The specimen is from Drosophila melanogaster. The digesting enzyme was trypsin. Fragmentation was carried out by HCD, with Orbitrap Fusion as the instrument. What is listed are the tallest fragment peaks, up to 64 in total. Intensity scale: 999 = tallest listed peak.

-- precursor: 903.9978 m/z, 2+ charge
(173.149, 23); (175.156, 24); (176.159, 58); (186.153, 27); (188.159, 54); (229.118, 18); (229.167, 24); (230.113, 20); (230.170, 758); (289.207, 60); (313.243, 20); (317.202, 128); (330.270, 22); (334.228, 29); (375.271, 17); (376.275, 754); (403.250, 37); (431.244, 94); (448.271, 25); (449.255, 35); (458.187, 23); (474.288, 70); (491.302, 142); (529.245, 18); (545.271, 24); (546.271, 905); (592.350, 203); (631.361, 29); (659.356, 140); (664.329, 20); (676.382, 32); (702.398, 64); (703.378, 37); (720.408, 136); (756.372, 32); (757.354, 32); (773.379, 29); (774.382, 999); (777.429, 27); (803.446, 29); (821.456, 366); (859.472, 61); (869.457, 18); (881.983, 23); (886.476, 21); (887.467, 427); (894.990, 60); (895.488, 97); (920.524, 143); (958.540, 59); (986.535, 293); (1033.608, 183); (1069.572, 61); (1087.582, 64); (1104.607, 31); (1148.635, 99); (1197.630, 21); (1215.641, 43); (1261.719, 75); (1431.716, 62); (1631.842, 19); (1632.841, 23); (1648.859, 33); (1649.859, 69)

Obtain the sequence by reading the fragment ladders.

The precursor's neutral mass is 1805.981 Da, given m/z 903.9978 and charge 2+.

Starting from water plus a proton (19.018), the y series reads from the C-terminus:
y1 376.275: +357.257 = K(+229.16)
y2 491.302: +115.027 = D
y3 592.350: +101.048 = T
y4 720.408: +128.058 = Q
y5 821.456: +101.048 = T
y6 920.524: +99.068 = V
y7 1033.608: +113.084 = L/I
y8 1148.635: +115.027 = D
y9 1261.719: +113.084 = L/I
Delta mass, final y ion to intact peptide (MH+): 545.27 = a gap, not read here

The b-ion series, read from the N-terminus, with a start of 1.007 (one proton):
b1 317.202: +316.195 = S with the terminal +229.16
b2 431.244: +114.042 = N
b3 546.271: +115.027 = D
b4 659.356: +113.085 = L/I
b5 774.382: +115.026 = D
b6 887.467: +113.085 = L/I
b7 986.535: +99.068 = V
b8 1087.582: +101.047 = T
b9 1215.641: +128.059 = Q
b11 1431.716: +216.075 = a gap (could be C + L/I, or D + T, or E + S, in either order)
From the last b ion to the whole peptide (MH+, less water): 357.26 = K(+229.16)

The sequence assigned to this spectrum is [TMT6plex]-SNDIDLVTQTDK[TMT6plex], and its computed mass is 1805.978 Da. These steps cannot tell L from I.

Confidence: 99%
Peaks accounted for: 229.118 int(DI), 230.113 int(TQ), 230.170 intact tag, 289.207 a1, 317.202 b1, 376.275 y1, 403.250 a2, 431.244 b2, 458.187 int(NDID), 491.302 y2, 529.245 b3-NH3, 546.271 b3, 592.350 y3, 631.361 y9^2, 659.356 b4, 702.398 y4-H2O, 703.378 y4-NH3, 720.408 y4, 756.372 b5-H2O, 757.354 b5-NH3, 774.382 b5, 803.446 y5-H2O, 821.456 y5, 859.472 a6, 869.457 b6-H2O, 887.467 b6, 894.990 parent-H2O^2, 895.488 parent-NH3^2, 920.524 y6, 958.540 a7, 986.535 b7, 1033.608 y7, 1069.572 b8-H2O, 1087.582 b8, 1148.635 y8, 1197.630 b9-H2O, 1215.641 b9, 1261.719 y9, 1431.716 b11